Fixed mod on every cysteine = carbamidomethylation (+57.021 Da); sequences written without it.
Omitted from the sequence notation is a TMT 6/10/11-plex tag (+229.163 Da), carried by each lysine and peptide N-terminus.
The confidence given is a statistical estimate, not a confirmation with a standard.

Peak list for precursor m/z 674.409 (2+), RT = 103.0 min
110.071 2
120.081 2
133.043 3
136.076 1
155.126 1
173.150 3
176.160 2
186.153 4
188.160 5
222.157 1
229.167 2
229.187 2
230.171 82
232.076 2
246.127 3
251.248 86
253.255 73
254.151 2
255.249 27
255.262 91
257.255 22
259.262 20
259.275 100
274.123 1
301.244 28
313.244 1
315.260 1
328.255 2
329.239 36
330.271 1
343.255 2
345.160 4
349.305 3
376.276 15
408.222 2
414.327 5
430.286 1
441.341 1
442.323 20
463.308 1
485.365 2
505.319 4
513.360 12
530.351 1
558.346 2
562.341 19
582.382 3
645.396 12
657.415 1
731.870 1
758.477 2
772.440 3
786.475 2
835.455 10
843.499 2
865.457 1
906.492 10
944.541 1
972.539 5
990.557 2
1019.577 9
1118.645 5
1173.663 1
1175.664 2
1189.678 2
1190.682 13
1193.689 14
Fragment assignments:
376.276 y1
505.319 y2
562.341 y3
835.455 y5
906.492 y6
1019.577 y7
329.239 b1
442.323 b2
513.360 b3
786.475 b5
843.499 b6
972.539 b7
657.415 y4-H2O
301.244 a1
414.327 a2
485.365 a3
758.477 a5
944.541 a7
345.160 internal IAC
133.043 imm. C(cam)
230.171 tag ion
Assignment: VIACIGEK
Confidence in the match: 0.99
Modified residues: only the fixed ones; Cleavages seen: 6 of 7; Residues whose order the peaks leave open: C4-I5

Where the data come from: The biological source of the sample is Mytilus galloprovincialis. Digestion protease: trypsin. The experiment used LTQ Orbitrap Elite as its mass spectrometer.